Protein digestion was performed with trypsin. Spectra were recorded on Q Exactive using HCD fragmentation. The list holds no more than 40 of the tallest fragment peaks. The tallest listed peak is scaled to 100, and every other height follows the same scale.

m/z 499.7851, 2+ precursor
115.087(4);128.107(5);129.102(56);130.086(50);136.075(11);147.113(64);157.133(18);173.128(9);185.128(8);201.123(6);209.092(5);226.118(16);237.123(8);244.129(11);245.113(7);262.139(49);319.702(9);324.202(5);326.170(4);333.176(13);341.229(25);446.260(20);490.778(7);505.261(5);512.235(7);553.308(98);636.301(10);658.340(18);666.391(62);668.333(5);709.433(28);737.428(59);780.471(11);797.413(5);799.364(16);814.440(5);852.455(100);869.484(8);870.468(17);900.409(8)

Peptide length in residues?
Number of residues: 9.

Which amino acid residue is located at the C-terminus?
K, lysine.

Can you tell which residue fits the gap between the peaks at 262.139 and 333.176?
With a residue mass of 71.037, alanine (A) matches the gap of 71.037.

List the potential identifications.
1) ALRPDLADK (near certain)

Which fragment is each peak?
852.455 is b8, 553.308 is b5, 147.113 is y1, 666.391 is b6, 737.428 is b7, 129.102 is y1-H2O, 130.086 is y1-NH3, 262.139 is y2, 709.433 is a7, 341.229 is b3, 446.260 is y4, 658.340 is y6, 157.133 is a2, 333.176 is y3, 244.129 is y2-H2O, 185.128 is b2, 245.113 is y2-NH3, 512.235 is int. PDLAD, 490.778 is parent-H2O 2+, 797.413 is y7-NH3, 814.440 is y7, 324.202 is b3-NH3, 326.170 is int. PDL

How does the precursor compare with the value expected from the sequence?
The error is 0.0 ppm relative to the theoretical m/z of 499.7851.

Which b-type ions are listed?
b2, b3, b5, b6, b7 and b8.